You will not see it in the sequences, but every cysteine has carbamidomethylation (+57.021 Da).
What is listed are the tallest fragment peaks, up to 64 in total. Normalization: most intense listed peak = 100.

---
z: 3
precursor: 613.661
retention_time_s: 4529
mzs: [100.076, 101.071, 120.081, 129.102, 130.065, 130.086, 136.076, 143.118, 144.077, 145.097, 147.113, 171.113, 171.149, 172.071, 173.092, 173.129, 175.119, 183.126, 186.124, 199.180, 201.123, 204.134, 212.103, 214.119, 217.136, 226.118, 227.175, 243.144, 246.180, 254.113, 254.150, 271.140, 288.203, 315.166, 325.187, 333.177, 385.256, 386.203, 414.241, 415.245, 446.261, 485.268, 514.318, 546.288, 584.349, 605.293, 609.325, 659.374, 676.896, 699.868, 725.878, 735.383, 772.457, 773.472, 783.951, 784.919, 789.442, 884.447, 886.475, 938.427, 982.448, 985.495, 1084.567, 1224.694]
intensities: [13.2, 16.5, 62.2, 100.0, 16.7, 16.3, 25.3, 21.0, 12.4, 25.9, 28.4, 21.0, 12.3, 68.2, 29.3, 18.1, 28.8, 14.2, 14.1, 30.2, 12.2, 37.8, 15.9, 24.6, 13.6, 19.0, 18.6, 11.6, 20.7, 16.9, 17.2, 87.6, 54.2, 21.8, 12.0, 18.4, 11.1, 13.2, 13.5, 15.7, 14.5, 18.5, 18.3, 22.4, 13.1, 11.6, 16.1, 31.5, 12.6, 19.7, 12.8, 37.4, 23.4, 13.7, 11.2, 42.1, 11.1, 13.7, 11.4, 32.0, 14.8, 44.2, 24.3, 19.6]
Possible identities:
* NGVVAADKVTFQYLEGK (confidence 0.99)
PTMs: none; Molecular formula: C83H131N21O26; Calculated monoisotopic mass: 1837.9574 Da; Explained intensity: 55%; Bonds covered: 12 of 16; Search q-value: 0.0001; Species: Marchantia polymorpha; Order not fixed by the main ion series: N1-G2, A6-K8, F11-Q12
Interpreted peaks: {"101.07": "Q immonium", "120.08": "F immonium", "129.10": "y(1)-H2O", "130.09": "y(1)-NH3", "136.08": "Y immonium", "143.12": "VA-CO internal", "144.08": "a(2)", "147.11": "y(1)", "171.11": "VA internal", "172.07": "b(2)", "173.13": "VT-CO internal", "186.12": "y(2)-H2O", "201.12": "VT internal", "204.13": "y(2)", "243.14": "a(3)", "254.11": "b(3)-NH3", "271.14": "b(3)", "315.17": "y(3)-H2O", "333.18": "y(3)", "386.20": "AADK internal", "446.26": "y(4)", "609.33": "y(5)", "699.87": "y(12)++", "735.38": "y(13)++", "784.92": "y(14)++", "884.45": "y(7)", "985.50": "y(8)", "1084.57": "y(9)"}

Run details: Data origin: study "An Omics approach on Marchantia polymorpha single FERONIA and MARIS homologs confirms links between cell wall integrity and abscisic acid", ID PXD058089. Taxonomy: Marchantia polymorpha. Sample conditions: run type: fraction series; material: thallus with rhizoids; pooled conditions: Tak-1, Tak-2, Mpfer-1, Mpmri-1; extract: strong cation exchange fractionation; fraction: SCX fraction 7. Digestion enzyme: trypsin. Fragmentation by HCD; spectra measured on Q Exactive Plus.